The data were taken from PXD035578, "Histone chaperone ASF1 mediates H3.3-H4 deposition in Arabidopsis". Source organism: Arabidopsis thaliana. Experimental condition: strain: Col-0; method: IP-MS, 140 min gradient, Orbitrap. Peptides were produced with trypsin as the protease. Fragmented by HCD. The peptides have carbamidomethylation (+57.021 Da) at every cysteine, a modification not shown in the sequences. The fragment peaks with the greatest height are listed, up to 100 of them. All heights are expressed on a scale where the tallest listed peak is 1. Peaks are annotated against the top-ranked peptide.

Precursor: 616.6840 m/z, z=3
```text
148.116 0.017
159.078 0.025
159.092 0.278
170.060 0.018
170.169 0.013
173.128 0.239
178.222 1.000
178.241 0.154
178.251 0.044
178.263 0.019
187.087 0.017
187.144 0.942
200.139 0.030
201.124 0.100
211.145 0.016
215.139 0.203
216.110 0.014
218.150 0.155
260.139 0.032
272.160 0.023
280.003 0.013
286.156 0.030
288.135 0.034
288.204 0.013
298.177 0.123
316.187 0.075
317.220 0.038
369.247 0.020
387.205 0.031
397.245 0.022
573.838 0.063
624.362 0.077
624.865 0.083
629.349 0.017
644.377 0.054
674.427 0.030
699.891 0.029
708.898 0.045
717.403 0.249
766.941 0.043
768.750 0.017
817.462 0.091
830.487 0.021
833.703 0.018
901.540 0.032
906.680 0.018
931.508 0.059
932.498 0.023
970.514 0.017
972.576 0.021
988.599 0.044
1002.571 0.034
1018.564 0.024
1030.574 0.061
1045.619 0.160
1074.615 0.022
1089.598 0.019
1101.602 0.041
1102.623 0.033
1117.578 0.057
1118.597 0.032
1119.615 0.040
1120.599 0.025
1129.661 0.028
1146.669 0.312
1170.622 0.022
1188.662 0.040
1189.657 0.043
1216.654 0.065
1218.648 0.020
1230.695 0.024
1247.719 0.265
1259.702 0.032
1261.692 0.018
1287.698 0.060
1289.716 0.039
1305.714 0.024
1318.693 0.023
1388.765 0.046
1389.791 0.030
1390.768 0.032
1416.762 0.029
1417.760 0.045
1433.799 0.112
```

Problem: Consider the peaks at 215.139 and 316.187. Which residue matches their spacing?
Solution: Observed 101.048, residue mass 101.048, matched to threonine (T).

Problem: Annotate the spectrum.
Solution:
m/z 218.150: y2
m/z 317.220: y3
m/z 674.427: y6
m/z 988.599: y9
m/z 1045.619: y10
m/z 1146.669: y11
m/z 573.838: y11++
m/z 1247.719: y12
m/z 624.362: y12++
m/z 1433.799: y13
m/z 717.403: y13++
m/z 766.941: y14++
m/z 817.462: y15++
m/z 215.139: b2
m/z 316.187: b3
m/z 200.139: y2-H2O
m/z 201.124: y2-NH3
m/z 1230.695: y12-NH3
m/z 1416.762: y13-NH3
m/z 298.177: b3-H2O
m/z 397.245: b4-H2O
m/z 187.144: a2
m/z 159.078: int(TG)
m/z 211.145: int(PL)
m/z 260.139: int(WT-CO)
m/z 286.156: int(VW)
m/z 288.135: int(WT)
m/z 387.205: int(TVW)
m/z 159.092: immonium W
m/z 624.865: y12++ 13C
m/z 1417.760: y13-NH3 13C

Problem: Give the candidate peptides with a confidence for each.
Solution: {"TITVWTTGSARPLFVAK": "99%"}